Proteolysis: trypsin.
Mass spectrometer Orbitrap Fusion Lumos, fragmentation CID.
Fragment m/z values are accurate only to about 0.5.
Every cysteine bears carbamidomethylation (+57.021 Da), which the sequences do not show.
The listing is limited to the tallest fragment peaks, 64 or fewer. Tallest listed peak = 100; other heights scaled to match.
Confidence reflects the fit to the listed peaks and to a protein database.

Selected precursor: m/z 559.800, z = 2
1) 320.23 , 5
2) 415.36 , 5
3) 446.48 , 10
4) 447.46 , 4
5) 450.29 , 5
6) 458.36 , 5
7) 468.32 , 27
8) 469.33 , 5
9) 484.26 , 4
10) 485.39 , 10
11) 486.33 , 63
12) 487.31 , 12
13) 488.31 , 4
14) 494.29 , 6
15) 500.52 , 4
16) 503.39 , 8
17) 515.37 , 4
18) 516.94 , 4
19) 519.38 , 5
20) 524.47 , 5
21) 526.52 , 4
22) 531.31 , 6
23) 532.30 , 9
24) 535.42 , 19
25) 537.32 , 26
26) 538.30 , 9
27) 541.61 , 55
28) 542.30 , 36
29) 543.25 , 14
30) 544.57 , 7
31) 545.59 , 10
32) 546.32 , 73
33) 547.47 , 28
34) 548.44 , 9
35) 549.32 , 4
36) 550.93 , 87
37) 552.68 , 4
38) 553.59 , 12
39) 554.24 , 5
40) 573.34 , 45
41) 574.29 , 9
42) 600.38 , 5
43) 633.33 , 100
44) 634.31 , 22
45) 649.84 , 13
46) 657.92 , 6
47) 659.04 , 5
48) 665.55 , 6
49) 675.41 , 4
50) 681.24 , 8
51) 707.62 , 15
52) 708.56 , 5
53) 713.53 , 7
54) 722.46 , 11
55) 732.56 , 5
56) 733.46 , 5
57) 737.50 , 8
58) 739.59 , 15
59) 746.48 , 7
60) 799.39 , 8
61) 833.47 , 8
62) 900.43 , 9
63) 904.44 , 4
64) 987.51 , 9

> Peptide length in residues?
Number of residues: 11.

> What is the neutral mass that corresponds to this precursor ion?
A neutral mass of 1117.585 Da follows from (m/z − 1.00728) × 2.

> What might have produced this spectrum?
TLASLSPETSL
Confidence in the match: 0.99

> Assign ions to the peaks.
- y6, 633.33
- prec-H2O(2+), 550.93
- y5, 546.32
- b5, 486.33
- b6, 573.34
- y5 iso1, 547.47
- b5-H2O, 468.32
- y6 iso1, 634.31
- b5 iso1, 487.31
- b6 iso1, 574.29
- b10, 987.51
- b9, 900.43
- b8, 799.39
- y8, 833.47
- y7, 746.48
- y3, 320.23
- a5, 458.36
- b5-H2O iso1, 469.33
- y9, 904.44